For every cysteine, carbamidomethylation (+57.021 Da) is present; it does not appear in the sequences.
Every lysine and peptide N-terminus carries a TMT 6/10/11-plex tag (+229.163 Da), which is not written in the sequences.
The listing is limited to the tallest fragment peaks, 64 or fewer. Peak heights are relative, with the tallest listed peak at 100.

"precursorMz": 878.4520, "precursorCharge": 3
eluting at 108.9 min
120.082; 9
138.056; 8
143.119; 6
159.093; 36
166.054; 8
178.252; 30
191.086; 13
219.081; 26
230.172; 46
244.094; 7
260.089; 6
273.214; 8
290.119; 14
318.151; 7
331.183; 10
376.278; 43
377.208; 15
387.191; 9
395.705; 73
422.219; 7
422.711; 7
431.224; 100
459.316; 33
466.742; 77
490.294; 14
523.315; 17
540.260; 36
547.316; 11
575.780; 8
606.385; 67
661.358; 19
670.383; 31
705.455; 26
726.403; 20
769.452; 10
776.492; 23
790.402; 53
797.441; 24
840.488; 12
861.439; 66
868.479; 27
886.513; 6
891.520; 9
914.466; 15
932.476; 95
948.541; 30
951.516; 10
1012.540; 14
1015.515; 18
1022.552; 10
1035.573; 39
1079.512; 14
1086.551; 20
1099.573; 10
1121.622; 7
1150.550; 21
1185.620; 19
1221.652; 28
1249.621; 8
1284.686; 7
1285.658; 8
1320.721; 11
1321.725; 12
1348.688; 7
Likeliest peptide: M(+31.99)IGNEAAMAVVWSGDAVFM(+15.99)K
Conf.: 45%
Alternatives: MIGNEAAM(+31.99)AVVWSGDAVFM(+15.99)K 40%
Same sequence; the site is what is uncertain.
Protein match: Extracellular solute-binding protein family 1 (Dhaf_2583, B8FVA1) | Residues: 220-239 | Measured neutral mass: 2632.334 Da
Matched peaks under the best match:
120.082 → imm(F)
159.093 → imm(W)
230.172 → intact tag
376.278 → y1
459.316 → y2-CH4SO
523.315 → y2
606.385 → y3-CH4SO
670.383 → y3
705.455 → y4-CH4SO
769.452 → y4
776.492 → y5-CH4SO
840.488 → y5
891.520 → y6-CH4SO
948.541 → y7-CH4SO
1012.540 → y7
1035.573 → y8-CH4SO
1079.512 → b8
1099.573 → y8
1150.550 → b9
1221.652 → y9-CH4SO
1249.621 → b10
1285.658 → y9
1320.721 → y10-CH4SO
1321.725 → y10-CH4SO+i
1348.688 → b11

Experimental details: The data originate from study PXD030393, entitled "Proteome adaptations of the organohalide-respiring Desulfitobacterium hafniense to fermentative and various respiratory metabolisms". Species sampled: Desulfitobacterium hafniense DCB-2. The sample: strain: DCB-2; material: cells; extract: OFF-Gel peptide fraction; fraction: 01. Digest: trypsin. Instrument: Orbitrap Fusion Lumos; fragmentation: HCD.